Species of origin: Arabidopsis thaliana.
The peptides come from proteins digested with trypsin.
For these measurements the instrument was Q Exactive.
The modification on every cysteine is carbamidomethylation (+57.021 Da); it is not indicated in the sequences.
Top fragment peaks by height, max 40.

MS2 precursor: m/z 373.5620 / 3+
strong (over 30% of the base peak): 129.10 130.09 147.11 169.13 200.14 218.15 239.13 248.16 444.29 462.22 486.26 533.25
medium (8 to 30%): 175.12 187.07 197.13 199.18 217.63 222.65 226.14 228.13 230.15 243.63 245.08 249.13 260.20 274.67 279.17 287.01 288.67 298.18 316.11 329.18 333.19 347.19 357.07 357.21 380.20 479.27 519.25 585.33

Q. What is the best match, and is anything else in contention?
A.
  KHNVPVPVTK, confident, 99%

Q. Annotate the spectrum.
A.
* 129.10 = y1-H2O
* 130.09 = y1-NH3
* 147.11 = y1
* 222.65 = y4²⁺
* 230.15 = y2-H2O
* 248.16 = y2
* 249.13 = b2-NH3
* 288.67 = b5²⁺
* 298.18 = internal PVT
* 380.20 = b3
* 444.29 = y4
* 479.27 = b4